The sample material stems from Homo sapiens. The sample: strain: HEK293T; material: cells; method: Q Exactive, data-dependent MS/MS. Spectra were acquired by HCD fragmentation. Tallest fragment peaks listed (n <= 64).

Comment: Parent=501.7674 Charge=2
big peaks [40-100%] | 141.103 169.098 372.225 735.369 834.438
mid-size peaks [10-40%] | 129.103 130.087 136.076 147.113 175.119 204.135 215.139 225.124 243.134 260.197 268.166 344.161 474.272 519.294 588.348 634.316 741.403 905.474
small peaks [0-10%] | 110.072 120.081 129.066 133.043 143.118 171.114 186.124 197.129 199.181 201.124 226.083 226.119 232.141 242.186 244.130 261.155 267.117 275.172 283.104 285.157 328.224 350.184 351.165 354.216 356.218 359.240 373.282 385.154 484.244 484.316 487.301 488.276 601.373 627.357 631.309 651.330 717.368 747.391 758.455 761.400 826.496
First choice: PAVTDFPAGK [0.99]
Mods: none
Elemental formula: C46H71N11O14
Calculated monoisotopic mass: 1001.5182 Da
Share of listed intensity explained: 62%
Bonds covered: 9 of 9
Protein: Zinc finger protein 346 (ZNF346, Q9UL40)
Taxon: Homo sapiens
Precursor neutral mass: 1001.520 Da
Fragment matches: 120.081 [immonium F]; 129.066 [AG internal]; 129.103 [y1-H2O]; 130.087 [y1-NH3]; 141.103 [a2]; 143.118 [AV-CO internal]; 147.113 [y1]; 169.098 [b2]; 171.114 [AV internal]; 186.124 [y2-H2O]; 201.124 [VT internal]; 204.135 [y2]; 226.119 [PAG internal]; 268.166 [b3]; 275.172 [y3]; 354.216 [y4-H2O]; 372.225 [y4]; 484.244 [b5]; 519.294 [y5]; 631.309 [b6]; 634.316 [y6]; 735.369 [y7]; 834.438 [y8]; 905.474 [y9]